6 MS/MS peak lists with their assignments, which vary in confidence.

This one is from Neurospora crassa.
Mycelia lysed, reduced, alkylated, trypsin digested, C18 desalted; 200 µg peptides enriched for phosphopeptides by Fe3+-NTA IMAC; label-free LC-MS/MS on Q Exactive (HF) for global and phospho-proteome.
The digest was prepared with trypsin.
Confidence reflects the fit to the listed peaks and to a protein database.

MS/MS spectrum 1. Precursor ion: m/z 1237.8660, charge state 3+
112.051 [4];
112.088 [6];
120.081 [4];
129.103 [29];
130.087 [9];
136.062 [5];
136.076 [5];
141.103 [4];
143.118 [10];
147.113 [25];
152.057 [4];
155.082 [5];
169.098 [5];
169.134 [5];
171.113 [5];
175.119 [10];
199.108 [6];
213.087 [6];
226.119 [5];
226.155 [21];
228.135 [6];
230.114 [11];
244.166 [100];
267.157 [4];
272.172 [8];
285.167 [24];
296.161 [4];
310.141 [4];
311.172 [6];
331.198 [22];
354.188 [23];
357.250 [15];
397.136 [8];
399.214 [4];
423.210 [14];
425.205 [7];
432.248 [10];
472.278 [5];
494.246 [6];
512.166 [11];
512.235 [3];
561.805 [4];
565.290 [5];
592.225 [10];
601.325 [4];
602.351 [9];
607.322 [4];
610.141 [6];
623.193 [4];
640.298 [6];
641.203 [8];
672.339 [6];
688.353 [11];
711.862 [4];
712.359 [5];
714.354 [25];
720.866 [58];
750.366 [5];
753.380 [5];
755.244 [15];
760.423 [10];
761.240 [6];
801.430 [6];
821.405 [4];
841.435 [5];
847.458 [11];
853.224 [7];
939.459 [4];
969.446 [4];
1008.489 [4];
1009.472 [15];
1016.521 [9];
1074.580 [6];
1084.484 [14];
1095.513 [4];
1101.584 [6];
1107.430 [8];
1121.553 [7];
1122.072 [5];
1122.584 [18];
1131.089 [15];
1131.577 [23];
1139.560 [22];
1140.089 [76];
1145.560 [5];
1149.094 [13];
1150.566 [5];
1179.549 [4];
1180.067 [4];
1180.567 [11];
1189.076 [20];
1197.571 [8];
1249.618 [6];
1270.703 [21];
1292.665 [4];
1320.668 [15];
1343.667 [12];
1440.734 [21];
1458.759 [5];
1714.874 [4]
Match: GIGAGDSRPGAS(+79.97)LGAAPDS(+79.97)DDENPPTESQLSEDLPK at M+1
Match confidence: 95%
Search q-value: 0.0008; From protein: Importin subunit alpha (NCU01249, Q1K6K3); Protein positions: 50-85; Measured neutral mass: 3710.576 Da (M+1 peak)
Peaks accounted for: 112.088 [Imm-R-NH3] | 129.103 [y1-H2O+] | 130.087 [y1-NH3+] | 143.118 [a2+] | 147.113 [y1+] | 171.113 [b2+] | 226.119 [internal PGA] | 226.155 [y2-H2O+] | 228.135 [b3+] | 244.166 [y2+] | 296.161 [internal PPT] | 357.250 [y3+] | 425.205 [internal PPTE] | 472.278 [y4+] | 512.235 [internal PPTES] | 601.325 [y5+] | 610.141 [internal PDS(+79.97)DD] | 640.298 [internal PPTESQ] | 672.339 [y12++] | 688.353 [y6+] | 711.862 [y13-H2O++] | 712.359 [y13-NH3++] | 714.354 [b8+] | 720.866 [y13++] | 801.430 [y7+] | 939.459 [b11+] | 1008.489 [b12-H3PO4+] | 1016.521 [y9+] | 1145.560 [y10+] | 1249.618 [b15-H3PO4+] | 1320.668 [b16-H3PO4+] | 1343.667 [y12+] | 1440.734 [y13+]

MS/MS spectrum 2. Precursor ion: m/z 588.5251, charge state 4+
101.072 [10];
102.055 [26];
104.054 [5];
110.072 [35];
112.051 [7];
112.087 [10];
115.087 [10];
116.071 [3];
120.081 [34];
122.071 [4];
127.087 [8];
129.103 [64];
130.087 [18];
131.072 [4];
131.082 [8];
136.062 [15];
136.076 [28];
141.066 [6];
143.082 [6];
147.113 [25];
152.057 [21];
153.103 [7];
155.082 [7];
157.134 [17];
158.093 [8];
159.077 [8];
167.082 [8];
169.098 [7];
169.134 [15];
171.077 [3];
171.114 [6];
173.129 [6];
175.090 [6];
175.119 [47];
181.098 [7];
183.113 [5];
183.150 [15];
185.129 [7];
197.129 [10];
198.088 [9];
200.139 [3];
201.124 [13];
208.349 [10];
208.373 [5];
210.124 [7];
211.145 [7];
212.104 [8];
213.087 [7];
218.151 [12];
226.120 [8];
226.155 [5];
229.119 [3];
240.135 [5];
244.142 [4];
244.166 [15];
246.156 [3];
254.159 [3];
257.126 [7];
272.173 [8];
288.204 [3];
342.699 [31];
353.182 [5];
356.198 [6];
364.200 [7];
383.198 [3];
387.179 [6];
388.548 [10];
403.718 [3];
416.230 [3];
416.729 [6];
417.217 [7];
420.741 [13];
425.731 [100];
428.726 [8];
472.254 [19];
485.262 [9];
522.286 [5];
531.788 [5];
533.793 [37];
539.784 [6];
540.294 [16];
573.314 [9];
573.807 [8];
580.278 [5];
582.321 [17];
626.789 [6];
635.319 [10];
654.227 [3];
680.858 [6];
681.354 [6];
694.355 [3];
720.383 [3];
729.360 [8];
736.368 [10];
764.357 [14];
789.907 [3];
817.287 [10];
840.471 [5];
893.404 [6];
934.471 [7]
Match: SRVEYEEGGT(+79.97)PPLGN(+0.98)GRAPQR
Match confidence: 50%
Could also be: something unlisted, 50%
Measured neutral mass: 2350.071 Da
Peaks accounted for: 101.072 [Imm-Q] | 102.055 [Imm-E] | 112.087 [Imm-R-NH3] | 136.076 [Imm-Y] | 158.093 [y1-NH3+] | 175.119 [y1+] | 244.142 [b2+] | 342.699 [y6++] | 356.198 [y10+++] | 383.198 [y3-NH3+] | 388.548 [y11+++] | 428.726 [y8++] | 472.254 [b4+] | 485.262 [y9++] | 533.793 [y10++] | 573.807 [y11-NH3++] | 582.321 [y11++] | 635.319 [b5+] | 680.858 [y14-H3PO4++] | 681.354 [y14-H3PO4++ 13C] | 736.368 [a6+] | 764.357 [b6+] | 893.404 [b7+]

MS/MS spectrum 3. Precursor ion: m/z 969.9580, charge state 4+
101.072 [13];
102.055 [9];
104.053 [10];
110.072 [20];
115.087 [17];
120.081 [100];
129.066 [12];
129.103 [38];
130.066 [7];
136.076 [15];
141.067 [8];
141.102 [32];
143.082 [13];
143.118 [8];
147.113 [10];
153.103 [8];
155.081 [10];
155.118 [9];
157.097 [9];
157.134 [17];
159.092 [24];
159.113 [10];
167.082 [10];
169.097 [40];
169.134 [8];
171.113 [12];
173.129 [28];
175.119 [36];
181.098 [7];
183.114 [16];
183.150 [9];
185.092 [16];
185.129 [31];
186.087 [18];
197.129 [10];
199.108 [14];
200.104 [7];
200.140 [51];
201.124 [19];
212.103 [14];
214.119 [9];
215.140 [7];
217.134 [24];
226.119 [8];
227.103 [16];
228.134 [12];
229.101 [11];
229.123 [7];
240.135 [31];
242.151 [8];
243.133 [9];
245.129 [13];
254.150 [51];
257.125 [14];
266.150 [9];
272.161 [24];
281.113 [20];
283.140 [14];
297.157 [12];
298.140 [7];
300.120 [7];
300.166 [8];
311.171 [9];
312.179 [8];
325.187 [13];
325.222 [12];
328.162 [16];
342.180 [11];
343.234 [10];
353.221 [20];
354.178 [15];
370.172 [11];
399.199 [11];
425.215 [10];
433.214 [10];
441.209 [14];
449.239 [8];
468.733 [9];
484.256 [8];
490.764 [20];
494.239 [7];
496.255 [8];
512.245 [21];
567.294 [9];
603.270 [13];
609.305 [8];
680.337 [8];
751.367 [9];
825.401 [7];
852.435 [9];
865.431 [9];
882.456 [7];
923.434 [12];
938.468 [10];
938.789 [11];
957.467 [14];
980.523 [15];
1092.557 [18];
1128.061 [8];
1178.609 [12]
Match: NLPFPSDSLVS(+79.97)PEASPMLPSSEFTSPTPPSIHHHR at M+1
Match confidence: 40%
Could also be: NLPFPSDSLVSPEAS(+79.97)PMLPSSEFTSPTPPSIHHHR at M+1, 25%; NLPFPSDS(+79.97)LVSPEASPMLPSSEFTSPTPPSIHHHR at M+1, 15%; NLPFPS(+79.97)DSLVSPEASPMLPSSEFTSPTPPSIHHHR at M+1, 10%
From protein: non-specific serine/threonine protein kinase (stk-12, Q7S2I4); Protein positions: 630-664; Measured neutral mass: 3875.803 Da (M+1 peak)
Peaks accounted for, taking the likeliest candidate: 102.055 [Imm-E] | 104.053 [Imm-M] | 110.072 [Imm-H] | 120.081 [Imm-F] | 175.119 [y1+] | 200.140 [a2+] | 228.134 [b2+] | 298.140 [internal PEA] | 300.120 [internal PSD] | 312.179 [y2+] | 325.187 [b3+] | 342.180 [internal PFP] | 449.239 [y3+] | 490.764 [y8++] | 865.431 [y15++] | 957.467 [y17++] | 980.523 [y8+] | 1128.061 [y20++] | 1178.609 [y10+]

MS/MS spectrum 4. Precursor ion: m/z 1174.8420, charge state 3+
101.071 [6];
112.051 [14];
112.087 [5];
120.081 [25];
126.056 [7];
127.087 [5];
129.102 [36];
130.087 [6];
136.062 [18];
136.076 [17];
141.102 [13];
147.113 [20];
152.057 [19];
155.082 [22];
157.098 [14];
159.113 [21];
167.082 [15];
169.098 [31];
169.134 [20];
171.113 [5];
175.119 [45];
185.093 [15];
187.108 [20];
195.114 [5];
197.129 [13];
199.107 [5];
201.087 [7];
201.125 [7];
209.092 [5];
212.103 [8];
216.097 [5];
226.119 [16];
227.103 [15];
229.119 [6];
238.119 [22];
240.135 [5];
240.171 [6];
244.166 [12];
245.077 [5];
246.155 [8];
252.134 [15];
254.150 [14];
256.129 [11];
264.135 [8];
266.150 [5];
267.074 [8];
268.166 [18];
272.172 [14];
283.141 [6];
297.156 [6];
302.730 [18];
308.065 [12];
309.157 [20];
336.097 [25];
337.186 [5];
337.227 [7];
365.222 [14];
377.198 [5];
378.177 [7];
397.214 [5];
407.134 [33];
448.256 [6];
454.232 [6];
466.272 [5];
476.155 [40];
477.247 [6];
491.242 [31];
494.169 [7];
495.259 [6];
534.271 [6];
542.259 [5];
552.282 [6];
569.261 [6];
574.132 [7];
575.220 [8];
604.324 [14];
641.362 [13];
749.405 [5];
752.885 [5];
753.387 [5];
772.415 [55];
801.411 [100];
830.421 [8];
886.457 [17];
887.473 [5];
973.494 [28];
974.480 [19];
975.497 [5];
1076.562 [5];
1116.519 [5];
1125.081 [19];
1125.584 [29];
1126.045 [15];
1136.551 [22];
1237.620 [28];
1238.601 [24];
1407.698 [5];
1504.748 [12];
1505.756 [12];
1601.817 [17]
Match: S(+79.97)VS(+79.97)ASVGPVAEGDESADNSPPGLTYSNPAINMAR at M+2
Match confidence: 40%
Could also be: S(+79.97)VSAS(+79.97)VGPVAEGDESADNSPPGLTYSNPAINMAR at M+2, 25%; SVS(+79.97)AS(+79.97)VGPVAEGDESADNSPPGLTYSNPAINMAR at M+2, 15%; S(+79.97)VSASVGPVAEGDESADNS(+79.97)PPGLTYSNPAINMAR at M+2, 5%
From protein: Transcription factor MST12 (pp-1, Q1K623); Protein positions: 479-512; Measured neutral mass: 3521.504 Da (M+2 peak)
Peaks accounted for, taking the likeliest candidate: 112.087 [Imm-R-NH3] | 136.076 [Imm-Y] | 169.098 [b2-H3PO4+] | 175.119 [y1+] | 246.155 [y2+] | 252.134 [internal PPG] | 254.150 [internal VGP] | 267.074 [b2+] | 268.166 [internal PVA] | 283.141 [internal NPA] | 336.097 [b3-H3PO4+] | 365.222 [internal PPGL] | 377.198 [y3+] | 407.134 [b4-H3PO4+] | 454.232 [internal PVAEG] | 491.242 [y4+] | 494.169 [b5-H3PO4+] | 569.261 [internal PVAEGD] | 574.132 [b5-H2O+] | 604.324 [y5+] | 752.885 [y14++] | 753.387 [y14++ 13C] | 772.415 [y7+] | 801.411 [y15++] | 886.457 [y8+] | 973.494 [y9+] | 1136.551 [y10+] | 1407.698 [y13+] | 1504.748 [y14+] | 1505.756 [y14+ 13C] | 1601.817 [y15+]

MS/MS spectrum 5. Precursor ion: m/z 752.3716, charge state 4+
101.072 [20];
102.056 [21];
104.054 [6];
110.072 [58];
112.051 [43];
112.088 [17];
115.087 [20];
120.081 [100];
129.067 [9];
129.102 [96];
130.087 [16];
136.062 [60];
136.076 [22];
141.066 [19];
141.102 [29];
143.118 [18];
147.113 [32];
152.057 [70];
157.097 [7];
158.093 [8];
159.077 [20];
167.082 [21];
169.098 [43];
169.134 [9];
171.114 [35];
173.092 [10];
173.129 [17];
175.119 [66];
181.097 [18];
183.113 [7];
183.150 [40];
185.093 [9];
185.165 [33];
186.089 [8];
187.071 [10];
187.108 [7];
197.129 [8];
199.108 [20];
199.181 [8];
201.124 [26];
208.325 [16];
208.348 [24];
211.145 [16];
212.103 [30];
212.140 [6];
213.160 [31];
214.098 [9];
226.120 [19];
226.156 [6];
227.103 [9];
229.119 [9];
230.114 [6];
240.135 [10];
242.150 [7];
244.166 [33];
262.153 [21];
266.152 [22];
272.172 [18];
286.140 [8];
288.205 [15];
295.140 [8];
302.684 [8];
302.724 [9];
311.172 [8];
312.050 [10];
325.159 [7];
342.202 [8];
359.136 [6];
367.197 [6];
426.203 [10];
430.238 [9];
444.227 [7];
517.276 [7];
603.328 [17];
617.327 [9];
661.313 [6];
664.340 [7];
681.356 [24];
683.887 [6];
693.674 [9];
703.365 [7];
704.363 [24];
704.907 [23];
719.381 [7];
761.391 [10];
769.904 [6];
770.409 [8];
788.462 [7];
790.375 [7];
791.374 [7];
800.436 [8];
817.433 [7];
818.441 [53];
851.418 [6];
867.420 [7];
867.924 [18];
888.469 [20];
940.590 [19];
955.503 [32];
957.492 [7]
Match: VLLDVASSLGDSDPTSGLRS(+79.97)PPPFSPTGR at M+1
Match confidence: 45%
Could also be: VLLDVASSLGDSDPTS(+79.97)GLRSPPPFSPTGR at M+1, 40%; something unlisted, 15%
From protein: GARP complex component (NCU01172, Q1K861); Protein positions: 609-637; Measured neutral mass: 3005.457 Da (M+1 peak)
Peaks accounted for, taking the likeliest candidate: 112.088 [Imm-R-NH3] | 120.081 [Imm-F] | 158.093 [y1-NH3+] | 175.119 [y1+] | 185.165 [a2+] | 213.160 [b2+] | 286.140 [internal DVA] | 342.202 [internal LLD] | 430.238 [y4+] | 517.276 [y5+] | 664.340 [y6+] | 719.381 [y14-H3PO4++] | 761.391 [y7+] | 769.904 [y15-H3PO4++] | 770.409 [y15-H3PO4++ 13C] | 818.441 [y16-H3PO4++] | 867.420 [y16++] | 867.924 [y16++ 13C] | 955.503 [y9+]

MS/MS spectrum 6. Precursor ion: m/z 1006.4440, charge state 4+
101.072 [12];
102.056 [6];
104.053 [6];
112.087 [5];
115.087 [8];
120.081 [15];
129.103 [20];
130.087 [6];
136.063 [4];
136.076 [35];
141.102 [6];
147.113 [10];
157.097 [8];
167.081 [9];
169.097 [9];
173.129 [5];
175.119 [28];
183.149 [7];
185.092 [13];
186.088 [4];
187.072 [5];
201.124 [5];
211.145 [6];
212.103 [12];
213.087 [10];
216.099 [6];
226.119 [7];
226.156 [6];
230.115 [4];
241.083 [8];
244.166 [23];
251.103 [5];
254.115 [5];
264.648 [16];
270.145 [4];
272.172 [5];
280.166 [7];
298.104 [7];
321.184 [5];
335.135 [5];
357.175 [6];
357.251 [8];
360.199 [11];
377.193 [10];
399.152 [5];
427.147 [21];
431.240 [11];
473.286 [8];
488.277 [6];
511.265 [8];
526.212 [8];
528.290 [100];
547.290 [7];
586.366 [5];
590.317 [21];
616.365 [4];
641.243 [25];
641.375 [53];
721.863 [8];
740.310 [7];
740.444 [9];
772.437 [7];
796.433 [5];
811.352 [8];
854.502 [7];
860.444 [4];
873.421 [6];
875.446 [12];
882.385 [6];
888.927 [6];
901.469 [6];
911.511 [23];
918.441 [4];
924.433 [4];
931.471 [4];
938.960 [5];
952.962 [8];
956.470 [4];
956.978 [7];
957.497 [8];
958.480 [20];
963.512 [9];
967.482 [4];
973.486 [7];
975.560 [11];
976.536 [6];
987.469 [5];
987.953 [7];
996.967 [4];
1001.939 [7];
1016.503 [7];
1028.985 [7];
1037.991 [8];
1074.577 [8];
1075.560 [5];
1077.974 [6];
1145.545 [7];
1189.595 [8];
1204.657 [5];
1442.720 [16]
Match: GYRPPSSQIS(+79.97)YGGNRSSGAST(+79.97)PNYGMDYGNVLPAGQR at M+1
Match confidence: 30%
Could also be: GYRPPSSQIS(+79.97)YGGNRSSGAS(+79.97)TPNYGMDYGNVLPAGQR at M+1, 15%; GYRPPSSQISYGGNRS(+79.97)SGAST(+79.97)PNYGMDYGNVLPAGQR at M+1, 10%; GYRPPSSQISYGGNRSS(+79.97)GAST(+79.97)PNYGMDYGNVLPAGQR at M+1, 10%; something unlisted, 35%
Measured neutral mass: 4021.747 Da (M+1 peak)
Peaks accounted for, taking the likeliest candidate: 101.072 [Imm-Q] | 104.053 [Imm-M] | 112.087 [Imm-R-NH3] | 136.076 [Imm-Y] | 175.119 [y1+] | 216.099 [internal SGA] | 226.119 [internal PAG] | 264.648 [y5++] | 321.184 [y6++] | 335.135 [internal NYG] | 360.199 [y3+] | 377.193 [b3+] | 431.240 [y4+] | 511.265 [y5-NH3+] | 528.290 [y5+] | 641.375 [y6+] | 740.444 [y7+] | 873.421 [b8+] | 888.927 [b17-H3PO4++] | 911.511 [y9+] | 952.962 [b19-H3PO4++] | 996.967 [y19-H3PO4++] | 1001.939 [b19++] | 1074.577 [y10+] | 1189.595 [y11+]